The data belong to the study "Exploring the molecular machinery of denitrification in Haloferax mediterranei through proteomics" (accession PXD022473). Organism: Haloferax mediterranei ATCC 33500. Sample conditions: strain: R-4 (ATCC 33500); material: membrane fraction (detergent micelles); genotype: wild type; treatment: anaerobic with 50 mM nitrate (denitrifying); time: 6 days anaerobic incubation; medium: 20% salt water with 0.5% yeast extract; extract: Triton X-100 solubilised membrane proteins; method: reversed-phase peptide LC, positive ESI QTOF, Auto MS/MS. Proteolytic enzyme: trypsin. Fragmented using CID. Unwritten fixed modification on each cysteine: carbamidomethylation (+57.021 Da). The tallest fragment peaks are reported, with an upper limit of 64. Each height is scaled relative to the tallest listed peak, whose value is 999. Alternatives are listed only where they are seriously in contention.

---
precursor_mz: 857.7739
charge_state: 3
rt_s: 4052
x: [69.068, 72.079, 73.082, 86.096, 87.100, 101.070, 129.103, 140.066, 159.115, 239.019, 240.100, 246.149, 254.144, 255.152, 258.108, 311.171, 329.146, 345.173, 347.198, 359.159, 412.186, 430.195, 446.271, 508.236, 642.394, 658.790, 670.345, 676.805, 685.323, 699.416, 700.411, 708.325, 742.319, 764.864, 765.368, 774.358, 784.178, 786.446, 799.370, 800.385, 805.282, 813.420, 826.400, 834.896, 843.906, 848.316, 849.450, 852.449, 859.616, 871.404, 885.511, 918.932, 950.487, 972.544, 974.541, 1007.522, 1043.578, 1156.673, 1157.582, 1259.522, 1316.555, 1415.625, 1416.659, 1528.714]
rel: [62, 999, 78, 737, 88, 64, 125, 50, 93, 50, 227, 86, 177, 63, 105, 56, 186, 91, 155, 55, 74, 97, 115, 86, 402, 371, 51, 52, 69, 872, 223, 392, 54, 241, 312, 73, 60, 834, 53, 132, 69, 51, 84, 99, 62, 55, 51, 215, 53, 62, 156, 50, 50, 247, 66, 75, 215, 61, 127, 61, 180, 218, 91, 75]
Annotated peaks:
* 347.20 = y3 +TAR
* 446.27 = y4 +V
* 642.39 = y6 +PV
* 699.42 = y7 +G
* 786.45 = y8 +S
* 885.51 = y9 +V
* 972.54 = y10 +S
* 1043.58 = y11 +A
* 1156.67 = y12 +I
* 1007.52 = y20++
* 1157.58 = y23++ +ATQ
* 258.11 = b2 +(+42.01)-SQ
* 329.15 = b3 +A
* 430.20 = b4 +T
* 508.24 = b9++
* 1316.56 = b12 +EDG
* 658.79 = b12++
* 1415.63 = b13 +V
* 708.33 = b13++
* 1528.71 = b14 +I
* 764.86 = b14++
* 800.39 = b15++ +A
* 843.91 = b16++ +S
* 240.10 = b2-H2O
* 412.19 = b4-H2O
* 834.90 = b16-H2O++
* 72.08 = imm(V)
* 86.10 = imm(L/I)
* 101.07 = imm(Q)
* 73.08 = imm(V) 13C
* 87.10 = imm(L/I) 13C
* 765.37 = b14++ 13C
ID: (+42.01)-SQATQDSVREDGVIASVSGPVVTAR
Chance of being right: 0.99
Calculated monoisotopic mass: 2570.2936 Da
Precursor mass error: +2.4 ppm
Intensity explained: 76%
Bond coverage: 15 of 24
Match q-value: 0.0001
Species: Haloferax mediterranei
Observed mass: 2570.300 Da